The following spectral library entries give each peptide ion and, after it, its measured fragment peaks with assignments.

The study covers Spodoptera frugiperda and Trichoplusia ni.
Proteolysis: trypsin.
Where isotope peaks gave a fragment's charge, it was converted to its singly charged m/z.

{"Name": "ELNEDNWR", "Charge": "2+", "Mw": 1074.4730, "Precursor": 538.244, "masses": [110.072,120.081,129.066,129.102,136.076,141.066,147.113,158.092,159.091,170.118,175.119,187.144,197.128,215.139,216.098,218.150,225.123,226.082,228.134,235.144,243.134,244.093,294.145,339.166,344.173,361.198,458.211,475.242,590.268,701.297,719.310,729.291,763.274,797.331,799.306,816.327,826.307,833.353,844.314,862.415], "heights": [10,10,13,7,12,10,6,7,9,6,48,44,84,100,7,5,22,10,5,8,8,11,7,16,10,22,9,56,48,19,34,12,7,14,5,21,5,71,10,10], "ion": ["","","","","","","","y1-17","Imm-W","","y1","","","a2","NE-28 internal","","b2-18","NE-18 internal","LN internal","","b2","NE internal","","b3-18","y2-17","y2","y3-17","y3","y4","y5-18","y5","","","","","y6-17","","y6","",""]}
Reliability: 99%

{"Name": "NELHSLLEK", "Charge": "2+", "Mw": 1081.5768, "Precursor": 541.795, "masses": [110.071,129.102,130.086,136.076,147.113,199.071,202.086,216.098,225.098,226.082,244.093,245.076,246.181,247.108,258.145,265.118,275.103,276.155,302.098,338.182,358.160,359.265,360.103,389.239,431.141,451.266,473.188,488.308,502.324,544.221,581.260,589.357,603.334,676.337,708.403,718.361,726.414,789.399,839.498,978.523], "heights": [55,63,66,80,82,16,14,45,15,21,50,21,40,100,32,62,14,19,16,15,14,12,35,13,29,18,14,13,11,14,12,37,24,14,12,36,57,42,25,17], "ion": ["Imm-H","y1-18","y1-17","","y1","","","a2","HS internal","b2-18","b2","","","","y2-18","","","y2","","LHS internal","","","","y3","","LHSL internal","","","y4","","","y5","","b6-18","y6-18","","y6","","y7",""]}
Reliability: 99%

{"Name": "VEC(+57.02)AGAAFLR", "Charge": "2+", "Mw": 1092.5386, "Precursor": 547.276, "masses": [110.072,113.071,120.081,129.066,129.102,133.043,136.076,141.066,143.118,158.092,175.119,183.113,187.054,200.103,201.123,204.080,217.137,229.118,232.075,244.075,271.176,272.070,288.203,289.096,290.079,298.139,343.107,389.150,400.129,418.251,435.273,506.309,577.346,634.367,705.404,847.425,848.410,865.434,976.464,994.477], "heights": [10,5,10,12,7,49,8,6,9,5,33,7,4,6,78,25,9,38,11,5,11,12,8,10,5,13,7,10,6,6,11,27,16,100,77,7,10,100,6,15], "ion": ["","","Imm-F","AG internal","","Imm-C(cam)","","","","y1-17","y1","","","AGA internal","a2","C(+57.02)A-28 internal","","b2","C(+57.02)A internal","","y2-17","EC(+57.02)-18 internal","y2","C(+57.02)AG internal","EC(+57.02) internal","","","b3","","","y3","y4","y5","y6","y7","","y8-17","y8","y9-18","y9"]}
Reliability: 99%